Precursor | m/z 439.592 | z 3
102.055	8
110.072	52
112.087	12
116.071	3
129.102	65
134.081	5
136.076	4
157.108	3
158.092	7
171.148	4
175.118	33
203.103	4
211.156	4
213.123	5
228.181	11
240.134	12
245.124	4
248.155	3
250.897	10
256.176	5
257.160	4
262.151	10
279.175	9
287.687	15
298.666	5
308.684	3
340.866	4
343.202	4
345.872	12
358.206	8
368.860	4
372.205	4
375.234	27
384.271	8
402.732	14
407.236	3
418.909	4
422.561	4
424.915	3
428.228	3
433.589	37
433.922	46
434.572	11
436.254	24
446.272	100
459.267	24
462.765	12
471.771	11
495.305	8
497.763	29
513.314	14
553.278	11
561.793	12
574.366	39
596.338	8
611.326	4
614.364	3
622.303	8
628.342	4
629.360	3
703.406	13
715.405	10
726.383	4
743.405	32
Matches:
  RVKETEKALSR (confidence 0.99)
PTMs: none | Species: Homo sapiens | Precursor neutral mass: 1315.754 Da
Assignments: 446.272 -> y_4, 433.922 -> precursor-18(3+) isotope, 574.366 -> y_5, 433.589 -> precursor-18(3+), 175.118 -> y_1, 743.405 -> b_6, 375.234 -> y_3, 436.254 -> b_7(2+), 287.687 -> y_5(2+), 402.732 -> y_7(2+), 513.314 -> b_4, 703.406 -> y_6, 462.765 -> b_8-18(2+), 112.087 -> imm(R-17), 228.181 -> a_2, 471.771 -> b_8(2+), 262.151 -> y_2, 715.405 -> a_6, 279.175 -> y_5-17(2+), 384.271 -> b_3, 495.305 -> b_4-18, 102.055 -> imm(E), 358.206 -> y_3-17, 158.092 -> y_1-17, 256.176 -> b_2, 343.202 -> y_6-18(2+), 245.124 -> y_2-17, 372.205 -> b_6(2+), 726.383 -> b_6-17, 257.160 -> b_4(2+), 614.364 -> b_5, 248.155 -> b_4-18(2+), 157.108 -> y_1-18

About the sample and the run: Biological source: Homo sapiens. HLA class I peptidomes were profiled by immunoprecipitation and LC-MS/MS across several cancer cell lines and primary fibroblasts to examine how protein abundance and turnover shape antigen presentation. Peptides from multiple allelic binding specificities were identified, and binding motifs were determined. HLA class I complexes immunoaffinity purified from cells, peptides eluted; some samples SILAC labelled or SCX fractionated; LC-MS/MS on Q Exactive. The sample: strain: HCC1143; material: cells; extract: HLA class I bound peptides (immunoprecipitation); method: Q Exactive. Fragmentation was done with HCD.